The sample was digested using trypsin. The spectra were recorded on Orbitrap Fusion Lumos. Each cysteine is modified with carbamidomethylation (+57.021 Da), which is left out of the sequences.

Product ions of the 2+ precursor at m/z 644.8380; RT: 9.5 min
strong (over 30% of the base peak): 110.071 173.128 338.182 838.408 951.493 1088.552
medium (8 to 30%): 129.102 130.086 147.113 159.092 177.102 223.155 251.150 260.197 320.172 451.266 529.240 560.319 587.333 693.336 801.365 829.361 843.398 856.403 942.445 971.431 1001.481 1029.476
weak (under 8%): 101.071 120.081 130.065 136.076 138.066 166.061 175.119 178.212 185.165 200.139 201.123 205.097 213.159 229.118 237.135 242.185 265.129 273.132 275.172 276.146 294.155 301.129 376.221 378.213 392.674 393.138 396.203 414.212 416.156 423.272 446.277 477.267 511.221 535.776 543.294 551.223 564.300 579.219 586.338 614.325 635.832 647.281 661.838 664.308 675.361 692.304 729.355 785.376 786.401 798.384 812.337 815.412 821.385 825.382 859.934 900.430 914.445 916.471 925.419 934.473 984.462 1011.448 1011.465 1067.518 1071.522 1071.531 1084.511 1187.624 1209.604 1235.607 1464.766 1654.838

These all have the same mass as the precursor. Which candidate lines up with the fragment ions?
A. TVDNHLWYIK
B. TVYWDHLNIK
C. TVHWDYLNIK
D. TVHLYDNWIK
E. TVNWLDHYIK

D, that is, TVHLYDNWIK.

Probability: 99%
Peaks accounted for:
mz,ion
147.113,y(1)
260.197,y(2)
446.277,y(3)
560.319,y(4)
838.408,y(6)
951.493,y(7)
1088.552,y(8)
1187.624,y(9)
201.123,b(2)
338.182,b(3)
451.266,b(4)
614.325,b(5)
729.355,b(6)
843.398,b(7)
1029.476,b(8)
129.102,y(1)-H2O
130.086,y(1)-NH3
242.185,y(2)-H2O
543.294,y(4)-NH3
821.385,y(6)-NH3
934.473,y(7)-NH3
1071.522,y(8)-NH3
535.776,y(8)-H2O++
320.172,b(3)-H2O
825.382,b(7)-H2O
1011.465,b(8)-H2O
173.128,a(2)
423.272,a(4)
586.338,a(5)
1001.481,a(8)
635.832,p-H2O++
223.155,int HL-CO
237.135,int VH
251.150,int HL
273.132,int NW-CO
301.129,int NW
393.138,int YDN
414.212,int HLY
416.156,int DNW
529.240,int HLYD
579.219,int YDNW
110.071,immonium H
136.076,immonium Y
159.092,immonium W